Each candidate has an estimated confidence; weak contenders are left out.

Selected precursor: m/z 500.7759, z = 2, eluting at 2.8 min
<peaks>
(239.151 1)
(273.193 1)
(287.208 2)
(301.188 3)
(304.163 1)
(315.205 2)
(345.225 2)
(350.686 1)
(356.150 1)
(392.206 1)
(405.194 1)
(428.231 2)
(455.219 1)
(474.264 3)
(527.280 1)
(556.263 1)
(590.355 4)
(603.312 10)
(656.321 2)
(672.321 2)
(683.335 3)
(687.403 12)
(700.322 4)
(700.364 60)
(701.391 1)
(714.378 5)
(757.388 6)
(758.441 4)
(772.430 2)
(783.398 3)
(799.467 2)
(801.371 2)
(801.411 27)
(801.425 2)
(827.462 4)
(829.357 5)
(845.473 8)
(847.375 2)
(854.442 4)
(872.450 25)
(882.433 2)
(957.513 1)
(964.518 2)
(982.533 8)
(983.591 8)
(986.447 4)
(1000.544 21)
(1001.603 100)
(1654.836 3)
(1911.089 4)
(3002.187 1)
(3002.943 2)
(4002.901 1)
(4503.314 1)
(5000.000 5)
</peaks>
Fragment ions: 345.225 = y3 +VAR, 474.264 = y4 +E, 603.312 = y5 +E, 700.364 = y6 +P, 350.686 = y6^2+, 801.411 = y7 +T, 872.450 = y8 +A, 301.188 = b3 +KAT, 527.280 = b5 +PE, 656.321 = b6 +E, 683.335 = y6-NH3, 783.398 = y7-H2O, 392.206 = y7-H2O^2+, 854.442 = y8-H2O, 273.193 = a3, 1000.544 = precursor
Proposed peptide: KATPEEVAR [99%]
Modified residues: none; Chemical formula: C42H73N13O15; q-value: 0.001

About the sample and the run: The biological source of the sample is Adineta vaga. The protease here was trypsin. The measurements were made on timsTOF Pro.